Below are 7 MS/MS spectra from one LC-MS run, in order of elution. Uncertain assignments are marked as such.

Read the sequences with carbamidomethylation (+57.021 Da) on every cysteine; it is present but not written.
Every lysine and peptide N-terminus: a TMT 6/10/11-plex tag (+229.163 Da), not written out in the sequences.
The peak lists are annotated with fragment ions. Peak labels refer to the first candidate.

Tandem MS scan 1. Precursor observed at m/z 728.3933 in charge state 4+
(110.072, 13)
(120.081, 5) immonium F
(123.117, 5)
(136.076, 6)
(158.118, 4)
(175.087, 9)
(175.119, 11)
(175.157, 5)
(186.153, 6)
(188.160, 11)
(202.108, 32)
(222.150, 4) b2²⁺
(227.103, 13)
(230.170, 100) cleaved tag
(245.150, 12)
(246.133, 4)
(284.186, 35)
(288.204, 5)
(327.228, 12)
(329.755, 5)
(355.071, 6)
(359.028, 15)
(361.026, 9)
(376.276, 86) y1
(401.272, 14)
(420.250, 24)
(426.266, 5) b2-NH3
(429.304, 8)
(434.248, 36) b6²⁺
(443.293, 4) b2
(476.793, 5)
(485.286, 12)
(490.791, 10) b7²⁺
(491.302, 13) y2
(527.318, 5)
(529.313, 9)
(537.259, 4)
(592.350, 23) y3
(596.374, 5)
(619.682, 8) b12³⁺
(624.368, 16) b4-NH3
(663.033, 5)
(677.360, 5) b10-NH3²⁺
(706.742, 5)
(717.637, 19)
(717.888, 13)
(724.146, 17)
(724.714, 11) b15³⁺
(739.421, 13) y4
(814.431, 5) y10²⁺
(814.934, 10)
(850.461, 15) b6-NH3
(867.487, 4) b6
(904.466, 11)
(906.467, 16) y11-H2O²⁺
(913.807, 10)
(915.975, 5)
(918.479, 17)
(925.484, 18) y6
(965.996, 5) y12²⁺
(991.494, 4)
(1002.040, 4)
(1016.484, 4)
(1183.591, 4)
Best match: GRPTPEITW[+15.9949]SKEEGEFTDK [70%]
Precursor neutral mass: 2909.544 Da

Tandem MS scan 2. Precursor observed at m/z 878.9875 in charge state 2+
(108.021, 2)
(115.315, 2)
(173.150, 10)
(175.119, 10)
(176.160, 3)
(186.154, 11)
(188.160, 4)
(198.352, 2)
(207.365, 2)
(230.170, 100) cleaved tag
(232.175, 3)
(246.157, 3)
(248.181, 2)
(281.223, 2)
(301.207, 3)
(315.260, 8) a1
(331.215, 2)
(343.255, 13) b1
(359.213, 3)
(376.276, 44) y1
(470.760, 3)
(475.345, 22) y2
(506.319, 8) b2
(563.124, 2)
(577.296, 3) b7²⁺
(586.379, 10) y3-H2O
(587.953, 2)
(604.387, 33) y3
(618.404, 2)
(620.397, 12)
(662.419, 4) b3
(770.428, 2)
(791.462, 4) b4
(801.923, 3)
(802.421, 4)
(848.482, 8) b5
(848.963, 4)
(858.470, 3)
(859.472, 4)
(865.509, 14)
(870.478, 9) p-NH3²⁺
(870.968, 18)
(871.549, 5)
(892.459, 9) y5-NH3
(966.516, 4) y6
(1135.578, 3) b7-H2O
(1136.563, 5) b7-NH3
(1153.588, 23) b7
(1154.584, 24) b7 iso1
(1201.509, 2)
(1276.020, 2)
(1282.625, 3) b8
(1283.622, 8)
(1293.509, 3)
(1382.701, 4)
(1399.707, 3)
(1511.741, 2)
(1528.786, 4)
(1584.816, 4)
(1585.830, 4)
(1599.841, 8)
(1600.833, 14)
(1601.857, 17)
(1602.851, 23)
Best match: LYREGW[+3.9949]DEVK [90%]
Precursor error: +2.5 ppm; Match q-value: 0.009; Protein match: Nebulin (Neb, A0A571BF58); Precursor neutral mass: 1755.960 Da

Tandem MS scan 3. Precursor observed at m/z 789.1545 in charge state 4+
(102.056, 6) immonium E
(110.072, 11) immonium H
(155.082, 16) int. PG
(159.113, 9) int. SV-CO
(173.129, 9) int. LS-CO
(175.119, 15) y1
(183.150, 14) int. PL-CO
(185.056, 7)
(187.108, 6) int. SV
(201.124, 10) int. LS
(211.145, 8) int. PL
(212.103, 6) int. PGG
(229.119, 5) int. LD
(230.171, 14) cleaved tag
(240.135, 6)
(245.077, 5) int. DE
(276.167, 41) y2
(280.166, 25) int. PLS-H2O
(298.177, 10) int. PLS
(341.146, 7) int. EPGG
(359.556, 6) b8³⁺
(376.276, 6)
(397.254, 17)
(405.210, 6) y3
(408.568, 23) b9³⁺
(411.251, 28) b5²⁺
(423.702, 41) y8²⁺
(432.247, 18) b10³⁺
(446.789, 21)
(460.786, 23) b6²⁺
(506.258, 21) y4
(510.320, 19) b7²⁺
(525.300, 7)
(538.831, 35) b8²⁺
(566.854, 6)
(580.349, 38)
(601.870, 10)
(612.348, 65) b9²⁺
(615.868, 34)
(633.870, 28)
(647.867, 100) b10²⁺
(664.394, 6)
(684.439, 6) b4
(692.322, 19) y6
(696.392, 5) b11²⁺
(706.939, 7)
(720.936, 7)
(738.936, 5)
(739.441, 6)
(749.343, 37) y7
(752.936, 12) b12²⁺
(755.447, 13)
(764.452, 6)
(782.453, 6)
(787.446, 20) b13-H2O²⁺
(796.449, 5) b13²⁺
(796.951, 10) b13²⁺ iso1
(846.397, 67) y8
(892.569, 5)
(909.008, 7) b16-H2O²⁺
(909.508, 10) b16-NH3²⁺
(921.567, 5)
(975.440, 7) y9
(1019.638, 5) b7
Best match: RLGQHVVGM[+15.9949]APLSVGSLDDEPGGETETR at M+1 [99%]
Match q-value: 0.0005; Protein match: Elongation factor Ts, mitochondrial (Tsfm, Q9CZR8); Precursor neutral mass: 3152.589 Da (M+1 peak)

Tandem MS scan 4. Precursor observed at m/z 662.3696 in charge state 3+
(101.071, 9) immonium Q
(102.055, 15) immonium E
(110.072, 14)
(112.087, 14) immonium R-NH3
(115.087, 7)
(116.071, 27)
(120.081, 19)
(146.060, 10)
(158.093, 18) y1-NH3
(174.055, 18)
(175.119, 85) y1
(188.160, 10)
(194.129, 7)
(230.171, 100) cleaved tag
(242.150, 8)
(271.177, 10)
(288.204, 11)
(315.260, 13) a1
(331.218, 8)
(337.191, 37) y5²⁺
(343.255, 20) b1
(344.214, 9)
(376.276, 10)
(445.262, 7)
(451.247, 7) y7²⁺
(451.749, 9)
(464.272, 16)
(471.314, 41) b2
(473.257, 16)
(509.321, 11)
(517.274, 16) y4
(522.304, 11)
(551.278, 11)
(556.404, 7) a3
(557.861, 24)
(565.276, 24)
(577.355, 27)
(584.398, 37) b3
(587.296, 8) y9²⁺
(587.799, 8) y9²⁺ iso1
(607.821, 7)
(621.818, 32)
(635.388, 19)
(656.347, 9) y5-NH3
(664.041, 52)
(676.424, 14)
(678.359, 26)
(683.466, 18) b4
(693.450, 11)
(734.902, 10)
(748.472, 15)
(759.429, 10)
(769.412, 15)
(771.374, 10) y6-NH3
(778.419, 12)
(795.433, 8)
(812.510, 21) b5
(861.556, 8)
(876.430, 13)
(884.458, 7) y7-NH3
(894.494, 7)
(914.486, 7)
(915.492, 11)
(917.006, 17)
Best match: IQLVEE[+14.0157]ELDRAQE[+14.0157]R [45%] / IQLVEEE[+14.0157]LDRAQE[+14.0157]R [45%]
Same sequence; the site is what is uncertain.
Precursor neutral mass: 1984.087 Da

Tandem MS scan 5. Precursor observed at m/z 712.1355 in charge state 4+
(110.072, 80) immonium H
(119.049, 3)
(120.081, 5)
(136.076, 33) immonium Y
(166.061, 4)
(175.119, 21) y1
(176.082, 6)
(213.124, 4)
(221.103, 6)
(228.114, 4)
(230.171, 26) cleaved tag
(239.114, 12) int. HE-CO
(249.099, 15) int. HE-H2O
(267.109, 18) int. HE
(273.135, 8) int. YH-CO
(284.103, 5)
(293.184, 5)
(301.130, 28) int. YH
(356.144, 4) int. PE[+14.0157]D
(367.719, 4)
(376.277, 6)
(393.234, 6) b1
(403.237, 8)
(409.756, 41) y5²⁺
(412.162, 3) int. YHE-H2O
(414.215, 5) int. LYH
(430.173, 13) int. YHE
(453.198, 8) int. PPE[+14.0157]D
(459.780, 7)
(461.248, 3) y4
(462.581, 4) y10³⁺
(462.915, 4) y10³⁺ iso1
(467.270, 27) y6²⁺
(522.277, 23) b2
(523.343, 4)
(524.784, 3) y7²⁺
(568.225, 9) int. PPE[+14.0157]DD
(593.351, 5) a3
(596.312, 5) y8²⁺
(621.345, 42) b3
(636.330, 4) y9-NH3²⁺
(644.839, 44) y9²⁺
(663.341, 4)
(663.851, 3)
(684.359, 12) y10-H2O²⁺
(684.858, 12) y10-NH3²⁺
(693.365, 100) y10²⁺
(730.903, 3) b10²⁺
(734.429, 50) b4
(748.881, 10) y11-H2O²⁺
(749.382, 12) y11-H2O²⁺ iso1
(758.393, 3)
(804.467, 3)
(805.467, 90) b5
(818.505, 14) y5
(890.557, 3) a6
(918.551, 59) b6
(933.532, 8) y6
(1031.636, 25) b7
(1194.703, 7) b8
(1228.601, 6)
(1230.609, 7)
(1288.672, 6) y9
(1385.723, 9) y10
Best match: YEVLALLYHEPPE[+14.0157]DDKASQR [85%]
Precursor error: +2.3 ppm; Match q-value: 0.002; Protein match: Calsequestrin-1 (Casq1, O09165); Precursor neutral mass: 2844.513 Da

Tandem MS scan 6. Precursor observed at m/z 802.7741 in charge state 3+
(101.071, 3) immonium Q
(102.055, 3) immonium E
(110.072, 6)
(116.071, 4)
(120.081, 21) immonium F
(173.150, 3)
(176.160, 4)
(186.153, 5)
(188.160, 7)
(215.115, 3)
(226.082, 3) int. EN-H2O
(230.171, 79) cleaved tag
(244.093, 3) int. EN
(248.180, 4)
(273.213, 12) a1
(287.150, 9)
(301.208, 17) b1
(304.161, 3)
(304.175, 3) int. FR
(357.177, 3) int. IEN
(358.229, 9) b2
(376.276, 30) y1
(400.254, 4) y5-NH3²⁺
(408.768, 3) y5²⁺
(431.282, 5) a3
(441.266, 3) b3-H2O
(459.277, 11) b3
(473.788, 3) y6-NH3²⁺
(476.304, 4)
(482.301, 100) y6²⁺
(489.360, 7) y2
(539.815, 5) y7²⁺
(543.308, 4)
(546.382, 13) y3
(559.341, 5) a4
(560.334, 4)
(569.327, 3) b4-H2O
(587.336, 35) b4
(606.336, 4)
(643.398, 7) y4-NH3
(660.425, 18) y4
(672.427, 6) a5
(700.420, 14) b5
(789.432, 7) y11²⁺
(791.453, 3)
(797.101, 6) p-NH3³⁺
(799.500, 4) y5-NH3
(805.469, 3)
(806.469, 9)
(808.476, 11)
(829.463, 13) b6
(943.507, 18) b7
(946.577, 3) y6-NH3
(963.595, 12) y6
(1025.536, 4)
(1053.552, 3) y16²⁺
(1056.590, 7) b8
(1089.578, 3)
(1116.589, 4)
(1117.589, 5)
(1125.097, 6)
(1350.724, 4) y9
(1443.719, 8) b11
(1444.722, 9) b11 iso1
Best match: AGTQIENIEE[+14.0157]DFRNGLK [45%] / AGTQIENIE[+14.0157]EDFRNGLK [40%]
Same sequence; the site is what is uncertain.
Precursor neutral mass: 2405.300 Da

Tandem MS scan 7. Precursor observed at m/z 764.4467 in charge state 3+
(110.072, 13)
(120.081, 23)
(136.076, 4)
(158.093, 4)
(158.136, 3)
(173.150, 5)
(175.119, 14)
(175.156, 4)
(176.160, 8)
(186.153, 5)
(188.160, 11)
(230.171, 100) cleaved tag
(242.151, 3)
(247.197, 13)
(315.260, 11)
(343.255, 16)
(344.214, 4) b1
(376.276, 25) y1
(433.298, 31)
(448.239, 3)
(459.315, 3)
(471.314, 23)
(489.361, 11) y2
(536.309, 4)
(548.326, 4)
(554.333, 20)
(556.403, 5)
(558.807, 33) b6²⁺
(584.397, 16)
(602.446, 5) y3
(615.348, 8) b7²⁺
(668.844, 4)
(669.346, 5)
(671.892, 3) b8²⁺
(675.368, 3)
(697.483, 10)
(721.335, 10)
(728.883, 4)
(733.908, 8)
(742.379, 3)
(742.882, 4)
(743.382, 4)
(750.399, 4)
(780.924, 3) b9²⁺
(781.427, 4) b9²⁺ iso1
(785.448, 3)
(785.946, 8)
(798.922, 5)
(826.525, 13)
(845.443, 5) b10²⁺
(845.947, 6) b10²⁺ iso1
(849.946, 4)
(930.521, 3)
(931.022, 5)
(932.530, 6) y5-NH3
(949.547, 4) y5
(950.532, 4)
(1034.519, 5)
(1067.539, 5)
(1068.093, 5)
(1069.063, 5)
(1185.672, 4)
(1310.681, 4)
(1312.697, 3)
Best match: NNGKEDLIW[+31.9898]EILK [90%]
Precursor error: +1.8 ppm; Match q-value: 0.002; Protein match: Serotransferrin (Tf, Q921I1); Precursor neutral mass: 2290.318 Da

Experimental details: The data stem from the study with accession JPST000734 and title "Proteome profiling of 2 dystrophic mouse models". Taxon: Mus musculus. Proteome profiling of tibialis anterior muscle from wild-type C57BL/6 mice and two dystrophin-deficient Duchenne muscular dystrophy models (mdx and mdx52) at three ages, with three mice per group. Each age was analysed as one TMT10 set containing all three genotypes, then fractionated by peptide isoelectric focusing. Enzyme: trypsin. MS/MS on Q Exactive, fragmentation by HCD.